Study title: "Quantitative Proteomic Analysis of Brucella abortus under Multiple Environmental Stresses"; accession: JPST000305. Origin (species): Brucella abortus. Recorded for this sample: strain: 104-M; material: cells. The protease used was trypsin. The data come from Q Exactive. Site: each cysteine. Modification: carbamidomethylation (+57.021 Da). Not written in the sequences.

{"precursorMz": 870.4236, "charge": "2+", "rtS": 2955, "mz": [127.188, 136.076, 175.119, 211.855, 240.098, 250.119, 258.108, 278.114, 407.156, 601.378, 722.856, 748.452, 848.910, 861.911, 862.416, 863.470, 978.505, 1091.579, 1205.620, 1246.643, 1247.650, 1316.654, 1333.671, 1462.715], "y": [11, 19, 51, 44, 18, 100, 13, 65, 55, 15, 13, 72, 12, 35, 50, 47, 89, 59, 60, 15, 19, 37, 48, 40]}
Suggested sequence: NYEQNLDDFANLKR
ID confidence: high, 99%
Mods: none
Calculated mass: 1738.8275 Da
Error: +3.0 ppm
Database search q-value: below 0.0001
Protein: Glutathione S-transferase family protein (BruAb1_0645, Q57EB4)
Species: Brucella abortus
Observed mass: 1738.833 Da
Identified fragments: immonium Y = 136.076; y1 = 175.119; internal EQ-H2O = 240.098; a2 = 250.119; internal EQ = 258.108; b2 = 278.114; b3 = 407.156; y5 = 601.378; y12-H2O²⁺ = 722.856; y6 = 748.452; prec-NH3²⁺ = 861.911; prec-NH3²⁺ 13C = 862.416; y7 = 863.470; y8 = 978.505; y9 = 1091.579; y10 = 1205.620; y11-NH3 = 1316.654; y11 = 1333.671; y12 = 1462.715